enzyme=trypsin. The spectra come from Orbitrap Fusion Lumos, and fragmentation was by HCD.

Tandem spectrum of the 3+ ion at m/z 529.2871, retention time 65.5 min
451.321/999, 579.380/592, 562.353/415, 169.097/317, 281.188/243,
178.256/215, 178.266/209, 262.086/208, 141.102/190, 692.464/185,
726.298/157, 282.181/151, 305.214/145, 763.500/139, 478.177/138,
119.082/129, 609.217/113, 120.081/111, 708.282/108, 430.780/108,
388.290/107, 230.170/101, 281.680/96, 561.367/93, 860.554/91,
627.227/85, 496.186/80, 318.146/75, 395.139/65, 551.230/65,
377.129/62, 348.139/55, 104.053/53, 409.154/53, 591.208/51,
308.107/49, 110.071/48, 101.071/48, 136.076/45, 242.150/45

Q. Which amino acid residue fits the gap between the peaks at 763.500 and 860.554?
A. Delta = 97.054; match: proline (P) (residue mass 97.053).

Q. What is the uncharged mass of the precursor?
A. With 1.00728 as the proton mass, (m/z − 1.00728) × 3 = 1584.839 Da.

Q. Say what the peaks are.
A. 451.321 is y1 +K(tmtpro) | 579.380 is y2 +Q | 692.464 is y3 +L | 763.500 is y4 +A | 860.554 is y5 +P | 430.780 is y5^2+ | 262.086 is b2 +TC(cam) | 409.154 is b3 +F | 496.186 is b4 +S | 627.227 is b5 +M | 726.298 is b6 +V | 561.367 is y2-H2O | 562.353 is y2-NH3 | 281.680 is y2-NH3^2+ | 478.177 is b4-H2O | 609.217 is b5-H2O | 708.282 is b6-H2O | 141.102 is int(PA-CO) | 169.097 is int(PA) | 242.150 is int(LQ) | 282.181 is int(PAL) | 308.107 is int(C(cam)F) | 318.146 is int(SMV) | 377.129 is int(C(cam)FS-H2O) | 395.139 is int(C(cam)FS) | 101.071 is Q immonium | 104.053 is M immonium | 120.081 is F immonium | 305.214 is cleaved tag

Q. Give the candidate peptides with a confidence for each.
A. {"TC(cam)FSMVPALQK(tmtpro)": "confident"}